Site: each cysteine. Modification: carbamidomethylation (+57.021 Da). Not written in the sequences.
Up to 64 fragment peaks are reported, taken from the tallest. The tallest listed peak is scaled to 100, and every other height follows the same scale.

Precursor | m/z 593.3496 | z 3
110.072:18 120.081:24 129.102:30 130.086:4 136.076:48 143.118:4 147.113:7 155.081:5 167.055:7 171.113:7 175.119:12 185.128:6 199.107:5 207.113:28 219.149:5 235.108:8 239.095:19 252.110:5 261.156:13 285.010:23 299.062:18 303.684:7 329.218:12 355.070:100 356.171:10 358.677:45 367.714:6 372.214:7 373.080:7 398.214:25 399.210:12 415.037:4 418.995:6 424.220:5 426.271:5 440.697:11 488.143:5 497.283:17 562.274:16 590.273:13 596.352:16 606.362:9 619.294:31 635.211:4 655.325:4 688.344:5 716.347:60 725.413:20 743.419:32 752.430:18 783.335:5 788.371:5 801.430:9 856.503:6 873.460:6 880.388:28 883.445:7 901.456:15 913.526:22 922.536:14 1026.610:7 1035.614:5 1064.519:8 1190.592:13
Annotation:
147.113	y1 +K
261.156	y2 +N
398.214	y3 +H
497.283	y4 +V
596.352	y5 +V
743.419	y6 +F
372.214	y6++
856.503	y7 +I
913.526	y8 +G
1026.610	y9 +L
725.413	y13++
329.218	b3 +KVT
426.271	b4 +P
752.430	b7 +PTQ
922.536	b9 +LG
1035.614	b10 +I
129.102	y1-H2O
130.086	y1-NH3
606.362	b6-H2O
303.684	b6-H2O++
367.714	b7-H2O++
424.220	internal PPTQ
110.072	H immonium
120.081	F immonium
Proposed peptides:
1. KVTPPTQLGIFVVHNK: 99%
Elemental formula: C83H136N22O21
Monoisotopic mass: 1777.0250 Da
Mass error: +1.1 ppm
Cleavages seen: 11 of 15
Protein match: Prtase-like protein (A0A0F7SFV3)
Species: Phaffia rhodozyma
Neutral mass: 1777.027 Da

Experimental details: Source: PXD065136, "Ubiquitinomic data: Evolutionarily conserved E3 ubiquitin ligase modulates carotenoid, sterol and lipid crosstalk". This sample is of Phaffia rhodozyma origin. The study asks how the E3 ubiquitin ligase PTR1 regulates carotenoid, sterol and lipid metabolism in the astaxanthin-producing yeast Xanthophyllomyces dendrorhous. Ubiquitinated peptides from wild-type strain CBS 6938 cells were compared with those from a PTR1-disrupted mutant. Proteins were extracted from 12 h cultures in urea buffer, alkylated with iodoacetamide, digested with trypsin and desalted on C18. K-ε-GG peptides were enriched by antibody. Analysis used nanoLC C18 on a Q Exactive HF-X in positive mode, DDA top20 with HCD. Sample conditions: strain: CBS 6938; genotype: wild type; material: cells; time: 12 h culture; extract: K-ε-GG ubiquitin remnant peptide enrichment. The protease here was trypsin. Setup: Q Exactive HF-X, HCD.